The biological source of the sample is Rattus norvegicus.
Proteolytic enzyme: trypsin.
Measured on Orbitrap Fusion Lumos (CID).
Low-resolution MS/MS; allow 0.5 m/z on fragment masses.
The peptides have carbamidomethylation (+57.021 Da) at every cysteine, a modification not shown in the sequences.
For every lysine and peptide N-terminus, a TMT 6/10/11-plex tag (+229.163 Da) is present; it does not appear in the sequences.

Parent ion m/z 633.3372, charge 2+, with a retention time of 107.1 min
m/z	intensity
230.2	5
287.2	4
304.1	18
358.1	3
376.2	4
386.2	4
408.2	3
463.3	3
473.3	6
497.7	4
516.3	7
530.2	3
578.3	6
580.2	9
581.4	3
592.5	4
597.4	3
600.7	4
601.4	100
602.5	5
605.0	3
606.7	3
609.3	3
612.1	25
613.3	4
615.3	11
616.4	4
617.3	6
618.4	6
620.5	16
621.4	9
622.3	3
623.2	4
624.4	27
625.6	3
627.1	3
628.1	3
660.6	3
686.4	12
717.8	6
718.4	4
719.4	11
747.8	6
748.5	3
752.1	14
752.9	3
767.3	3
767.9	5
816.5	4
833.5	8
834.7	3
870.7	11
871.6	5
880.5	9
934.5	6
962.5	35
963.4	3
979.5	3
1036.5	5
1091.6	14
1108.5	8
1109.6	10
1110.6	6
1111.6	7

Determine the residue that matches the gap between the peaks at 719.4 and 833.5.
A residue mass of 114.0, that of asparagine (N), matches the observed gap of 114.1.

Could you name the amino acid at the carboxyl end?
R, that is, arginine.

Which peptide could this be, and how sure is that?
GVSFVNEER, 99%

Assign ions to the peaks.
962.5  b7
624.4  parent-18^2+
304.1  y2
620.5  b4
1091.6  b8
719.4  b5
880.5  y7
833.5  b6
473.3  b3
934.5  a7
386.2  b2
816.5  b6-17
530.2  y4-17
963.4  b7 isotope
979.5  y8

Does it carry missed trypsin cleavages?
No missed sites.

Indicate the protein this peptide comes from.
Cytochrome P450 2B3 (Cyp2b3, P13107), residues 112 to 120.

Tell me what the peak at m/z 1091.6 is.
m/z 1091.6 is identified as b8, representing the first 8 residues (GVSFVNEE), charge 1+.